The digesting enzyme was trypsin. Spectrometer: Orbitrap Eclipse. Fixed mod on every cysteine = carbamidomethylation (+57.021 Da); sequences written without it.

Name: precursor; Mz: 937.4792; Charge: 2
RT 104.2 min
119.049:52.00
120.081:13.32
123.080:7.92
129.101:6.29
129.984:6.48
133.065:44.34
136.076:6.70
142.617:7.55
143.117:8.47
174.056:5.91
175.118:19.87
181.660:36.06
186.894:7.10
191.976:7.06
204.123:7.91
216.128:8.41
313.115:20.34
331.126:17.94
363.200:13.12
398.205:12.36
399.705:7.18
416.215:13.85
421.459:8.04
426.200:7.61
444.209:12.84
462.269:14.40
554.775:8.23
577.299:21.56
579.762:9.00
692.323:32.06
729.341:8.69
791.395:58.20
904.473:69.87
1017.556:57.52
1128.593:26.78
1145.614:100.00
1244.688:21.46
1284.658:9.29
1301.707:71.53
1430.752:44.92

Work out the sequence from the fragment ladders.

Since the precursor at m/z 937.4792 has charge 2+, its neutral mass is 1872.944 Da.

In the y series, reading runs from the C-terminus and begins at water plus a proton (19.018):
y1 175.118: +156.100 = R
y3 363.200: +188.082 = a mass that would fit S + T
y4 462.269: +99.069 = V
y5 577.299: +115.030 = D
y6 692.323: +115.024 = D
y7 791.395: +99.072 = V
y8 904.473: +113.078 = L/I
y9 1017.556: +113.083 = L/I
y10 1145.614: +128.058 = Q
y11 1244.688: +99.074 = V
y12 1301.707: +57.019 = G
y13 1430.752: +129.045 = E
What is left from the last y ion to MH+: 443.20 = a gap, left open

The b ions, taken from the N-terminus, build up from a proton (1.007):
b 331.126: +330.119 = a gap, left open
b 444.209: +113.083 = L/I
b 729.341: +285.132 = a mass that would fit E + R, or V + W

Putting the steps together: {330.119}LEGVQLLVDDV{188.082}R. This is not a full sequence. L stands for leucine or isoleucine, which have the same mass.

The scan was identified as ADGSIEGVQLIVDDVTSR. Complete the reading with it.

ADGS weighs 330.118, for the gap of 330.119.
TS weighs 188.080, for the gap of 188.082.
The whole peptide comes to 1872.943 Da, against 1872.944 measured.

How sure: 0.99
Ions assigned:
1145.614  y10
1301.707  y12
904.473  y8
791.395  y7
1017.556  y9
1430.752  y13
692.323  y6
1128.593  y10-17
577.299  y5
1244.688  y11
313.115  b4-18
175.118  y1
331.126  b4
462.269  y4
416.215  a5
363.200  y3
444.209  b5
729.341  b8
426.200  b5-18